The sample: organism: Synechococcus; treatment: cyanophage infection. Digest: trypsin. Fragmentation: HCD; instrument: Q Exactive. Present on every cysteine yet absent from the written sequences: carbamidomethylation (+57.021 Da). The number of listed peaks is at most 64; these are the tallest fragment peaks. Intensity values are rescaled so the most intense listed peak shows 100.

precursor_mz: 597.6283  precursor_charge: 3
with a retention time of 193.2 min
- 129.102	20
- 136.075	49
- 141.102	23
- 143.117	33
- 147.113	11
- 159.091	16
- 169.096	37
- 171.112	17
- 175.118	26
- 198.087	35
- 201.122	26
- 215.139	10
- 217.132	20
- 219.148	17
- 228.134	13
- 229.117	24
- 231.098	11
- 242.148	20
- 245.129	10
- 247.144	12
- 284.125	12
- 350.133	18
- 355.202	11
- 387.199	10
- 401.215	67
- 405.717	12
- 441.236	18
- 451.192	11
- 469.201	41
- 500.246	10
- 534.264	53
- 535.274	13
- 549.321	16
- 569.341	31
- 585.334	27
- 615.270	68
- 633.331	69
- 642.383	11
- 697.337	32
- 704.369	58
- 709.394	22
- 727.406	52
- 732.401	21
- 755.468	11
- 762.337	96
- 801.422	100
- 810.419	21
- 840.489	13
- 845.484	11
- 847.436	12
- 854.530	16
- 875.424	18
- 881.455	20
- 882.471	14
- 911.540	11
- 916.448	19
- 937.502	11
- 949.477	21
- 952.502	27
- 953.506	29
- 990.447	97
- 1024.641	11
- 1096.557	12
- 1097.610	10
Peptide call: RIDDDFLDPAVFRPD (very strong, 99%)
Modified residues: none | Formula: C80H119N21O26 | Theoretical neutral mass: 1789.8635 Da | Precursor mass error: -0.2 ppm | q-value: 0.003 | Peptide ends: one end was not made by the enzyme | Order not shown by the fragments: R1-D4, P14-D15
Explained peaks: y2+ = 231.098; internal-DPA = 284.125; y3+ = 387.199; y7++ = 401.215; b4+ = 500.246; y4+ = 534.264; b5+ = 615.270; y5+ = 633.331; y6+ = 704.369; b6+ = 762.337; y7+ = 801.422; b7+ = 875.424; y8+ = 916.448; b8+ = 990.447